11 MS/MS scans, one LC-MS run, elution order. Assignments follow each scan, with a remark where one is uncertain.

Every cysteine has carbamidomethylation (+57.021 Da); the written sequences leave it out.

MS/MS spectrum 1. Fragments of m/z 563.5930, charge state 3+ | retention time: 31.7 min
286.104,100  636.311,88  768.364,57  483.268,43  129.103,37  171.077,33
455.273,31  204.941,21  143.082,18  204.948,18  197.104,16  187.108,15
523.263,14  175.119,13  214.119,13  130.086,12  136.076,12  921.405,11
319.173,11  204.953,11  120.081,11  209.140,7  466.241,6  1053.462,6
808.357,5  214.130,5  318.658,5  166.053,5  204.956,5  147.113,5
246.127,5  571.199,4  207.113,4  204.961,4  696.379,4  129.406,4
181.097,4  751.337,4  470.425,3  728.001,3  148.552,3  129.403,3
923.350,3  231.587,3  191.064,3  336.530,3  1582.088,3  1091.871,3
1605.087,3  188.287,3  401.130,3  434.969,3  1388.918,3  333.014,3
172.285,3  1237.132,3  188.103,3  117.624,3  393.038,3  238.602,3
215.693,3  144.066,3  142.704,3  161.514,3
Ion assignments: 175.119 [y1+], 319.173 [y3+], 466.241 [y4+], 523.263 [y5+], 636.311 [y6+], 318.658 [y6++], 751.337 [y7+], 808.357 [y8+], 921.405 [y9+], 214.130 [b2+], 483.268 [b5+], 768.364 [b8+], 1053.462 [b11+], 197.104 [b2-NH3+], 455.273 [a5+], 286.104 [internal P[+15.9949]GD], 401.130 [internal DP[+15.9949]GD], 571.199 [internal P[+15.9949]GDP[+15.9949]GD], 120.081 [immonium F]
Peptide: GRP[+15.9949]GVP[+15.9949]GDP[+15.9949]GDP[+15.9949]GFSGR
Confidence in the match: 70%
Other contenders: something else (prob. 30%)
Neutral mass: 1687.757 Da

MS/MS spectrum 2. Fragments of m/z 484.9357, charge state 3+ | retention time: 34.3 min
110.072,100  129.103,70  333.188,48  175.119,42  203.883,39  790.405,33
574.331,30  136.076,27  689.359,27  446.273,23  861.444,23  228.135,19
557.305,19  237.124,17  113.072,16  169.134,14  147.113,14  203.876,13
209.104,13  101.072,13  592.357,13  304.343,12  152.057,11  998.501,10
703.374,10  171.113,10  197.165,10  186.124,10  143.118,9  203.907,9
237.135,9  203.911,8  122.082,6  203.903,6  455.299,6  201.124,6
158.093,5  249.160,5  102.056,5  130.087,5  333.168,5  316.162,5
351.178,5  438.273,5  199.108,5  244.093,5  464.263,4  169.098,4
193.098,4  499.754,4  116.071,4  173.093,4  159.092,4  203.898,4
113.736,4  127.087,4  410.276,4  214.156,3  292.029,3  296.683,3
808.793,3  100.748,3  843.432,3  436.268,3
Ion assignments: 175.119 [y1+], 333.188 [y3+], 446.273 [y4+], 574.331 [y5+], 689.359 [y6+], 790.405 [y7+], 861.444 [y8+], 998.501 [y9+], 499.754 [y9++], 455.299 [b4+], 592.357 [b5+], 296.683 [b5++], 158.093 [y1-NH3+], 316.162 [y3-NH3+], 557.305 [y5-NH3+], 843.432 [y8-H2O+], 438.273 [b4-NH3+], 173.093 [internal AT], 201.124 [internal IS], 209.104 [internal HA], 228.135 [internal LN], 237.135 [internal VH], 244.093 [internal DQ], 351.178 [internal NVH], 464.263 [internal LNVH], 101.072 [immonium Q], 110.072 [immonium H]
Peptide: KLNVHATDQISAR
Confidence in the match: 99%
Intensity explained: 55%; Bonds covered: 8 of 12; Neutral mass: 1451.785 Da; Order taken from the database: K1-V4, S11-A12

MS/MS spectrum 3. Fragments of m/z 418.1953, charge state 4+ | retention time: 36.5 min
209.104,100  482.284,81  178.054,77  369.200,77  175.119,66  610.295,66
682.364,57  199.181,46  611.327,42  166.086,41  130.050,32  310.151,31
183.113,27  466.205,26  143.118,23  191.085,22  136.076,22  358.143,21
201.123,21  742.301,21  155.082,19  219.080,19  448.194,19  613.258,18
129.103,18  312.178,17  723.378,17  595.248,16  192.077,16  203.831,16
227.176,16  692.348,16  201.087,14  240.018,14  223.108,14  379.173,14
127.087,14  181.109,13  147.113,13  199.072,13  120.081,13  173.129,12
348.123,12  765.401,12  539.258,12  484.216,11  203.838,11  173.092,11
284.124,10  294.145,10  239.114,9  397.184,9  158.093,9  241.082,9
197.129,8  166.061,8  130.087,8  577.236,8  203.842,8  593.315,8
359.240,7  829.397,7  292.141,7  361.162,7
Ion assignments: 175.119 [y1+], 312.178 [y2+], 369.200 [y3+], 482.284 [y4+], 611.327 [y5+], 682.364 [y6+], 829.397 [y7+], 209.104 [b2+], 310.151 [b3+], 397.184 [b4+], 484.216 [b5+], 613.258 [b6+], 742.301 [b7+], 158.093 [y1-NH3+], 593.315 [y5-H2O+], 765.401 [y7-CH4SO+], 292.141 [b3-H2O+], 379.173 [b4-H2O+], 466.205 [b5-H2O+], 595.248 [b6-H2O+], 181.109 [a2+], 173.092 [internal AE-CO], 191.085 [internal M[+15.9949]A-CO], 201.087 [internal AE], 219.080 [internal M[+15.9949]A], 239.114 [internal HT], 348.123 [internal M[+15.9949]AE]
Peptide: AHTSSEEVM[+15.9949]AELGHR
Confidence in the match: 99%
Intensity explained: 51%; Bonds covered: 13 of 14; Neutral mass: 1668.752 Da; Order taken from the database: A1-H2

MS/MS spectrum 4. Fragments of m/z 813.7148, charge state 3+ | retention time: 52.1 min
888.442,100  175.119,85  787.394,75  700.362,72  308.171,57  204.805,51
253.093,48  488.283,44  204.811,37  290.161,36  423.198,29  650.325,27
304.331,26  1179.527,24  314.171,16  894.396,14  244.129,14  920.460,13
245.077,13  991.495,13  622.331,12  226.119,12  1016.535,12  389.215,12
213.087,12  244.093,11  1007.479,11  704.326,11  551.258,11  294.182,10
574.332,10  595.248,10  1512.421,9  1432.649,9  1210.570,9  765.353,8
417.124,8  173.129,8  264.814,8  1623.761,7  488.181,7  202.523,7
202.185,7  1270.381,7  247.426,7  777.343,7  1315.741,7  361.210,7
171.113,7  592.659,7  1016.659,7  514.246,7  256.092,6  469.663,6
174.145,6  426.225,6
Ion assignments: 175.119 [y1+], 389.215 [y3+], 488.283 [y4+], 700.362 [y6+], 787.394 [y7+], 888.442 [y8+], 1016.535 [y9+], 1432.649 [y13+], 171.113 [b2+], 308.171 [b3+], 423.198 [b4+], 551.258 [b5+], 650.325 [b6+], 765.353 [b7+], 894.396 [b8+], 1007.479 [b9+], 1179.527 [b11+], 290.161 [b3-H2O+], 622.331 [a6+], 213.087 [internal PD], 244.093 [internal DQ], 244.129 [internal DK], 245.077 [internal DE], 253.093 [internal HD], 314.171 [internal DVV], 417.124 [internal GN[+0.9840]ED]
Peptide: GLHDQVDELGN[+0.9840]EDKTSPDVVDR
Confidence in the match: 90%
Intensity explained: 70%; Bonds covered: 16 of 21; Neutral mass: 2438.123 Da; Order taken from the database: G1-L2, G10-N11, E12-D13, P17-D18, V20-D21

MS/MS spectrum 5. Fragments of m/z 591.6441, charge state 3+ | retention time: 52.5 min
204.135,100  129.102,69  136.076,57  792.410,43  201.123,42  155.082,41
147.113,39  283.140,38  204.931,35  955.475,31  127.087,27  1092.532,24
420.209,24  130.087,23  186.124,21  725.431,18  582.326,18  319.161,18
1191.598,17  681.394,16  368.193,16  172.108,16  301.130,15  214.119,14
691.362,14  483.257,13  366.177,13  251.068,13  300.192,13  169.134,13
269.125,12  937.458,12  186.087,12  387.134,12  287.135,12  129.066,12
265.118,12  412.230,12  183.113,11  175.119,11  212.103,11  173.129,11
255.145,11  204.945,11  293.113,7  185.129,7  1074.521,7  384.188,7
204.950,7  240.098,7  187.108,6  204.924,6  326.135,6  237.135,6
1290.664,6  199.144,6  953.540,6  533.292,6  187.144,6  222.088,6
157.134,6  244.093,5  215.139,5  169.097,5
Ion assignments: 147.113 [y1+], 204.135 [y2+], 319.161 [y3+], 420.209 [y4+], 533.292 [y5+], 691.362 [y7+], 792.410 [y8+], 955.475 [y9+], 1092.532 [y10+], 1191.598 [y11+], 1290.664 [y12+], 155.082 [b2+], 283.140 [b3+], 384.188 [b4+], 483.257 [b5+], 582.326 [b6+], 681.394 [b7+], 129.102 [y1-H2O+], 130.087 [y1-NH3+], 186.124 [y2-H2O+], 187.108 [y2-NH3+], 937.458 [y9-H2O+], 1074.521 [y10-H2O+], 366.177 [b4-H2O+], 127.087 [a2+], 255.145 [a3+], 173.129 [internal TV-CO], 183.113 [internal TV-H2O], 186.087 [internal GQ], 187.144 [internal TL-CO], 199.144 [internal VV], 201.123 [internal TV], 215.139 [internal TL], 237.135 [internal VH], 265.118 [internal YT], 269.125 [internal GQT-H2O], 287.135 [internal GQT], 300.192 [internal TVV], 301.130 [internal HY], 136.076 [immonium Y]
Peptide: PGQTVVVHYTGTLTDGK
Confidence in the match: 99%
Intensity explained: 77%; Bonds covered: 14 of 16; Neutral mass: 1771.910 Da; Order taken from the database: P1-G2, G11-T12

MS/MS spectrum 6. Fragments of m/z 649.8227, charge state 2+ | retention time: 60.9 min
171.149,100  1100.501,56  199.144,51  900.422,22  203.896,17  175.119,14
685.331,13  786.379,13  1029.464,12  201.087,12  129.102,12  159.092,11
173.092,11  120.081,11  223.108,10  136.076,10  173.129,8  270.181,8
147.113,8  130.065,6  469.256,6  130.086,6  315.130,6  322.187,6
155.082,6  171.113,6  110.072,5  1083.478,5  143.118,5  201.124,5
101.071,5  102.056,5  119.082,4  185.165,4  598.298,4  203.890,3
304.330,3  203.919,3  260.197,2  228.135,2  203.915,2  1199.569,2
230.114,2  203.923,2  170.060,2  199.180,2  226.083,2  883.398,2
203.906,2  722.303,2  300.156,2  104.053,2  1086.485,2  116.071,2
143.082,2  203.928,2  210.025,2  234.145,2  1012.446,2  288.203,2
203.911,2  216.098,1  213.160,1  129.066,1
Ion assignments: no assignments
Peptide: no peptide assigned
Neutral mass: 1297.631 Da

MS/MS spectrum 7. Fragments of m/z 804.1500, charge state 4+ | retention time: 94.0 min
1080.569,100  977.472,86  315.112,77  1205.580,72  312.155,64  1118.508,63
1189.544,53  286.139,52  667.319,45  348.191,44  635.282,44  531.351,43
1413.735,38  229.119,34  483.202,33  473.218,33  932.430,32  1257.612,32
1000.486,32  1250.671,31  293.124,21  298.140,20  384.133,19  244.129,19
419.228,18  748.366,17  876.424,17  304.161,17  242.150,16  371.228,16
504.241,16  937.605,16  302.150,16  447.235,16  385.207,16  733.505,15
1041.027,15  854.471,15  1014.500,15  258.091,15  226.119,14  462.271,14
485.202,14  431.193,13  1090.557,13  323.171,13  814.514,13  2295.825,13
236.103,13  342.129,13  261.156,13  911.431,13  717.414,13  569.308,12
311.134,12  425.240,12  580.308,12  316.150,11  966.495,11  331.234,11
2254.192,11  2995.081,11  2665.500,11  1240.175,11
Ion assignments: 331.234 [y3+], 531.351 [y5+], 717.414 [y7+], 854.471 [y8+], 1080.569 [y10+], 1250.671 [y12+], 1413.735 [y13+], 315.112 [b3+], 419.228 [y8-NH3++], 966.495 [y9-NH3+], 384.133 [b4-H2O+], 483.202 [b5-H2O+], 226.119 [internal SVG-H2O], 244.129 [internal SVG], 286.139 [internal GLD], 298.140 [internal DIS-H2O], 302.150 [internal FPG], 316.150 [internal DIS], 348.191 [internal ISF], 385.207 [internal VGLD], 431.193 [internal PGFE], 667.319 [internal PGFEHV]
Peptide: GPCSVGLDISFPGFEHVYGIPEHADSLALK selected as M+1
Confidence in the match: 90%
Intensity explained: 40%; Bonds covered: 8 of 29; Neutral mass: 3212.571 Da (M+1 peak); Order taken from the database: G1-C3, S4-V17, G19-I20, P21-E22, A24-D25, S26-L27, A28-K30

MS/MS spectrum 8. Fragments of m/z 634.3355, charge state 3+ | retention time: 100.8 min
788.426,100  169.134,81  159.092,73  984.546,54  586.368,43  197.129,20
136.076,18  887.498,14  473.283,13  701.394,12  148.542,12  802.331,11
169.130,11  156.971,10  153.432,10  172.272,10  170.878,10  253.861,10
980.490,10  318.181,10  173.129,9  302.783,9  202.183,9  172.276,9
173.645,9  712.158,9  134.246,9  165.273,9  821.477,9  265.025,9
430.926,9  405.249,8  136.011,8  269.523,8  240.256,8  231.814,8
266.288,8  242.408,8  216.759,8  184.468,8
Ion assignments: 473.283 [y4+], 586.368 [y5+], 701.394 [y6+], 788.426 [y7+], 887.498 [y8+], 984.546 [y9+], 169.134 [internal PV-CO], 197.129 [internal PV], 318.181 [internal GLF], 159.092 [immonium W]
Peptide: AAWAEAGLFPVSDLANLR
Confidence in the match: 90%
Intensity explained: 60%; Bonds covered: 6 of 17; Neutral mass: 1899.985 Da; Order taken from the database: A1-F9, A15-R18

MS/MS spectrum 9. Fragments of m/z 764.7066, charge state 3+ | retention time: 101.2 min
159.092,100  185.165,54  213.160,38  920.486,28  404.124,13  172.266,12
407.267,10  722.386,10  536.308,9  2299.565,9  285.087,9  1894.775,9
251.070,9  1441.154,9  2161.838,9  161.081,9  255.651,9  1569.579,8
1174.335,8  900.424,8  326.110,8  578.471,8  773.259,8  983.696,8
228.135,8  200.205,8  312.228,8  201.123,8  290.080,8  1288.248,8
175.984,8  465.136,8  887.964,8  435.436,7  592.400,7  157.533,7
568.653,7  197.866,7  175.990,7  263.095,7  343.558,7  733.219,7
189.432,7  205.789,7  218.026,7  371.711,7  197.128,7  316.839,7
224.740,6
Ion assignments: 407.267 [y3+], 536.308 [y4+], 722.386 [y5+], 920.486 [y7+], 213.160 [b2+], 312.228 [b3+], 185.165 [a2+], 228.135 [internal NL], 290.080 [internal CE], 404.124 [internal CEN], 159.092 [immonium W]
Peptide: VLVCENLEWDNPTWEFLK
Confidence in the match: 90%
Intensity explained: 49%; Bonds covered: 6 of 17; Neutral mass: 2291.098 Da; Order taken from the database: V1-L2, C4-N11, P12-T13, F16-K18

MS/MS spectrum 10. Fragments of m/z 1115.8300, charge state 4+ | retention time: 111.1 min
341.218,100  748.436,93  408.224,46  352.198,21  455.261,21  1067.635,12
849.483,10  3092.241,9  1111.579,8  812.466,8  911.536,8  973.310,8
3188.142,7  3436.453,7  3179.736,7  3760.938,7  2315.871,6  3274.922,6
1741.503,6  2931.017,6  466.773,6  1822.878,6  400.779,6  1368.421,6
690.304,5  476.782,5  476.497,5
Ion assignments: 341.218 [y3+], 455.261 [y4+], 748.436 [y7+], 849.483 [y8+], 1111.579 [y10+], 352.198 [b3+], 812.466 [b7+], 911.536 [b8+], 1067.635 [b9+], 408.224 [internal PPVN]
Peptide: THLFTLVVRPDNTFEVFVDQTSVNSGSLLEDFTPPVNPPK selected as M+3
Confidence in the match: 55%
Other contenders: something else (prob. 45%)
Neutral mass: 4459.291 Da (M+3 peak)

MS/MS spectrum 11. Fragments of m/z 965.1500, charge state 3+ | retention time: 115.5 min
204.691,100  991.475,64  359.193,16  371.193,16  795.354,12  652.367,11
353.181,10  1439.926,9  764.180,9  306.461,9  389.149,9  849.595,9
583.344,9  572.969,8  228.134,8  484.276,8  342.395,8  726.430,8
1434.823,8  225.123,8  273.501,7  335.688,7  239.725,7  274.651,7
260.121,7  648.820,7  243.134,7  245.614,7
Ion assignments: 359.193 [y3+], 795.354 [y7+], 991.475 [y9+], 243.134 [b2+], 371.193 [b3+], 484.276 [b4+], 583.344 [b5+], 225.123 [b2-H2O+], 353.181 [b3-H2O+], 652.367 [b6-H2O+], 389.149 [internal LCD]
Peptide: ELQLVSVGGMTTALCDLLPVYDGTPDK selected as M+1
Confidence in the match: 90%
Intensity explained: 43%; Bonds covered: 7 of 26; Neutral mass: 2892.428 Da (M+1 peak); Order taken from the database: E1-L2, S6-L18, P19-V20, Y21-T24, P25-K27

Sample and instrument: Enzymatic digestion was performed using trypsin. Instrument = Q Exactive.